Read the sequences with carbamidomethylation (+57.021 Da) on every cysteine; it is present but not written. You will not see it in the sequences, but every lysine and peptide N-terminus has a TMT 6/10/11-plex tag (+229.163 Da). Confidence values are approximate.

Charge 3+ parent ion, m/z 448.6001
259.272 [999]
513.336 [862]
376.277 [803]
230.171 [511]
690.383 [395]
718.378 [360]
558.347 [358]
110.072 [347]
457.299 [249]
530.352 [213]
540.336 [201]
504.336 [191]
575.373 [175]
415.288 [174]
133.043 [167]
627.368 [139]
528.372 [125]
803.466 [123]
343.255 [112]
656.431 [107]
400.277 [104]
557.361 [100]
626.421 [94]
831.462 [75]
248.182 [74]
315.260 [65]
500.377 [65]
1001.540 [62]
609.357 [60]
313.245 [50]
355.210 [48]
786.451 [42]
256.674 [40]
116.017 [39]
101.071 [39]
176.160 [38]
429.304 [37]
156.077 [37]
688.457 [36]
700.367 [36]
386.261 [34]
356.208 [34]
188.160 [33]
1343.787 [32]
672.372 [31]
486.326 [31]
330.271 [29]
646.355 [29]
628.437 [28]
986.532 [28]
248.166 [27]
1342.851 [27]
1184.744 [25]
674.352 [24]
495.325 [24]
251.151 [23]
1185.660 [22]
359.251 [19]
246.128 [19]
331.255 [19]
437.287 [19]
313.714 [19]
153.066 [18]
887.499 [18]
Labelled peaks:
mz,ion
110.072,immonium H
133.043,immonium C(cam)
230.171,whole tag
251.151,int LH
313.714,y3^2
315.260,a1
343.255,b1
359.251,y1-NH3
376.277,y1
400.277,b2
429.304,a3
457.299,b3
495.325,y2-H2O
513.336,y2
530.352,a4
540.336,b4-H2O
558.347,b4
626.421,y3
690.383,a5
700.367,b5-H2O
718.378,b5
786.451,y4
803.466,a6
831.462,b6
887.499,y5
1001.540,y7
1343.787,p
Call: LGGTCLHK (secure)
Modifications: only the fixed ones
Molecular formula: C53[13C]8H104N14[15N]2O15S
Calculated mass: 1342.7797 Da
Explained intensity: 64%
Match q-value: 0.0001
Protein: Dihydrolipoyl dehydrogenase (bfmBC, P54533)
Protein's organism: Bacillus subtilis
Neutral mass: 1342.778 Da
Residues whose order the peaks leave open: none

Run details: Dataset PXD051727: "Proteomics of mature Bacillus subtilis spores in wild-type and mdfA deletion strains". Sample origin: Bacillus subtilis PY79. Sample details: strain: PY79; material: mature spores; extract: high pH reversed-phase peptide fraction; fraction: 6. Digestion: trypsin. Measured on Orbitrap Fusion.